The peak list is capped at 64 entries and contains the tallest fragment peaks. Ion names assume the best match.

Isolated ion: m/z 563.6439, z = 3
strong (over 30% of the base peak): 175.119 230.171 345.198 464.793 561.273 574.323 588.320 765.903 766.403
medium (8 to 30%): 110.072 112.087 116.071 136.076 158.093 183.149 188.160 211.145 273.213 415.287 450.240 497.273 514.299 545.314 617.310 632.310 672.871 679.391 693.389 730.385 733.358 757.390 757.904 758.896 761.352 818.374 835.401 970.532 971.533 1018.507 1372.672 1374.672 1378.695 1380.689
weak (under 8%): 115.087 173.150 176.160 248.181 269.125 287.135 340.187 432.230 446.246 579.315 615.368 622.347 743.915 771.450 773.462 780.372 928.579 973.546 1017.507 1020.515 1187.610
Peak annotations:
| m/z | ion |
|---|---|
| 175.12 | y1 +R |
| 514.30 | y4 +PLE |
| 928.58 | y6 +GK[TMT6plex] |
| 464.79 | y6^2 |
| 622.35 | y9^2 +DAE |
| 672.87 | y10^2 +T |
| 345.20 | b1 +[TMT6plex]-D |
| 446.25 | b2 +T |
| 561.27 | b3 +D |
| 632.31 | b4 +A |
| 761.35 | b5 +E |
| 818.37 | b6 +G |
| 588.32 | b7^2 +K[TMT6plex] |
| 693.39 | b9^2 +PL |
| 757.90 | b10^2 +E |
| 158.09 | y1-17 |
| 287.14 | y2-17 |
| 497.27 | y4-17 |
| 579.32 | b7-18^2 |
| 733.36 | a5 |
| 183.15 | int(PL-28) |
| 211.15 | int(PL) |
| 340.19 | int(PLE) |
| 415.29 | int(GK[TMT6plex]) |
| 615.37 | int(AEGK[TMT6plex]) |
| 112.09 | immonium R-17 |
| 230.17 | cleaved tag |
Plausible peptides:
- [TMT6plex]-DTDAEGK[TMT6plex]PLER, probability 99%
Theoretical neutral mass: 1687.9147 Da
Precursor error: -2.8 ppm
Cleavages seen: 9 of 10
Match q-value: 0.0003
From protein: Elongation factor 2 (EFT1, P32324)
Protein positions: 261-271
Species: Saccharomyces cerevisiae
Measured neutral mass: 1687.910 Da
Order not shown by the fragments: P8-L9

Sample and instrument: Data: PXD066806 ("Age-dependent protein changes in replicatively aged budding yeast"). Sample species: Saccharomyces cerevisiae. The sample: strain: BY4743 (diploid); material: isolated nuclei. Enzymatic digestion was performed using trypsin. Spectra from Q Exactive.